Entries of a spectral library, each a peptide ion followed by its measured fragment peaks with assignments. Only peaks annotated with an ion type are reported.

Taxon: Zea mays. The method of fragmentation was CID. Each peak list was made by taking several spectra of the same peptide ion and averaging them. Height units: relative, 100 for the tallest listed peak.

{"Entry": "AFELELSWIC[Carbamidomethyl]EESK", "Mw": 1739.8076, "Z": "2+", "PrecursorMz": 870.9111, "peaks": [[348.148,41,"b3"],[461.234,38,"b4"],[590.274,68,"b5"],[652.256,100,"y5"],[703.362,42,"b6"],[765.339,77,"y6"],[790.384,18,"b7"],[861.895,18,"precursor-H2O++"],[951.417,61,"y7"],[1038.448,80,"y8"],[1151.524,35,"y9"],[1152.532,46,"y9 isotope"],[1280.575,24,"y10"],[1281.574,28,"y10 isotope"]]}
Assignment confidence: very strong